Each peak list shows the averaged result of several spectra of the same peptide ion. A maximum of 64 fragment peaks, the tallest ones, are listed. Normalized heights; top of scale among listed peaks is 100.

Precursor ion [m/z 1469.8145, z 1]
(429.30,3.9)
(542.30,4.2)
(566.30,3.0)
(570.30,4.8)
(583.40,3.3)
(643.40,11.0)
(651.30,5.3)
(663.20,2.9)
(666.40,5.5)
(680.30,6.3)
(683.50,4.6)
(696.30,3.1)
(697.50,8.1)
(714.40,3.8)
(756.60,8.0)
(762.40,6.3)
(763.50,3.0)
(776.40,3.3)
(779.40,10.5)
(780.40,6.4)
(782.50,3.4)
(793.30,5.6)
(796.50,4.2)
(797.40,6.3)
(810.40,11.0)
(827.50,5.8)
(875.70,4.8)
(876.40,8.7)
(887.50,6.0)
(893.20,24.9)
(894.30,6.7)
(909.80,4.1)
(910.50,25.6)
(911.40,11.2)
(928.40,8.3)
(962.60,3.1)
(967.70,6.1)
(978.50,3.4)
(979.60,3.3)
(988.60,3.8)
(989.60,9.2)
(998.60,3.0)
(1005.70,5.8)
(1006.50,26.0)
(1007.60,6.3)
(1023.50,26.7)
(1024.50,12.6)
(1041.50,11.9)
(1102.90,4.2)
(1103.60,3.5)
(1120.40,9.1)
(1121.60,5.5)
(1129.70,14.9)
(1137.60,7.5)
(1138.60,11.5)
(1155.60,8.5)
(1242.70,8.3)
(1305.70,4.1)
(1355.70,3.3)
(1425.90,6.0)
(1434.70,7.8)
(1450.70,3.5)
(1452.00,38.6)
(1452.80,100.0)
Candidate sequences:
  NLINQMLTINPAK (0.99)
Modified residues: none; Monoisotopic mass: 1468.8072 Da; Bond coverage: 6 of 12; Stretches of unproven order: N1-L2, N4-L7, P11-K13
Peaks accounted for:
643.40  y6
1129.70  y10
1242.70  y11 +I
928.40  b8
1041.50  b9 +I
1155.60  b10 +N
910.50  b8-H2O
1023.50  b9-H2O
1452.00  parent-H2O
1452.80  parent-NH3
911.40  b8-H2O iso1
1024.50  b9-H2O iso1

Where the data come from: The sample was prepared from Rattus norvegicus. How were the ions fragmented? By CID. Fragment m/z values are accurate only to about 0.5.